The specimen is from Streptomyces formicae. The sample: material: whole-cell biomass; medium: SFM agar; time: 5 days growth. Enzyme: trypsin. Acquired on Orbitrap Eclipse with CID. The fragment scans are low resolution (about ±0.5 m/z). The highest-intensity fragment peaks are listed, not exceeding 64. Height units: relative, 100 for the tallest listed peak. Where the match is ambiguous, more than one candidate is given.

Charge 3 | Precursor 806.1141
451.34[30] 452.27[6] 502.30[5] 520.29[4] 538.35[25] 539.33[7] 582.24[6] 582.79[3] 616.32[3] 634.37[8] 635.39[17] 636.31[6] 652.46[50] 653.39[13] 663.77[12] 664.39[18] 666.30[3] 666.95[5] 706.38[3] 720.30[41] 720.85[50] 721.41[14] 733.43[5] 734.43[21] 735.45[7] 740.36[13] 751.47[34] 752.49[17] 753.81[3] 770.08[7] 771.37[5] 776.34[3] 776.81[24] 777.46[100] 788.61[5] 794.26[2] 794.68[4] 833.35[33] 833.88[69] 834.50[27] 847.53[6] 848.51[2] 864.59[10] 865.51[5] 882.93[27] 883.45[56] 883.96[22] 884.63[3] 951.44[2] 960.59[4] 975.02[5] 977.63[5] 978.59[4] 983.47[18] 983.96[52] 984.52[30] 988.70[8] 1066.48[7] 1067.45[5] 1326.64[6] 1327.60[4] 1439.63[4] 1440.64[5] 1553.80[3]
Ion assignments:
451.34 y1 +K(+304.21)
538.35 y2 +S
652.46 y3 +N
751.47 y4 +V
864.59 y5 +I
977.63 y6 +L
951.44 b6
1066.48 b7 +D
582.24 b8 2+ +P
1326.64 b9 +Y
663.77 b9 2+
1439.63 b10 +I
720.85 b10 2+
776.81 b11 2+ +L
833.88 b12 2+ +I
883.45 b13 2+ +V
983.96 b15 2+ +NS
520.29 y2-H2O
634.37 y3-H2O
635.39 y3-NH3
734.43 y4-NH3
960.59 y6-NH3
452.27 y1 iso1
539.33 y2 iso1
653.39 y3 iso1
735.45 y4-NH3 iso1
752.49 y4 iso1
865.51 y5 iso1
978.59 y6 iso1
1067.45 b7 iso1
1327.60 b9 iso1
1440.64 b10 iso1
Ranked matches:
1. (+304.21)-MEASLDDPYILIVNSK(+304.21) - 99%
PTMs: a TMTpro tag on the N-terminus and a TMTpro tag on K16
Formula: C96[13C]14H180N20[15N]4O33S
Error: -0.5 ppm
Intensity explained: 57%
Bond coverage: 10 of 15
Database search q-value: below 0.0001
Organism: Streptomyces formicae
Order not shown by the fragments: M1-D6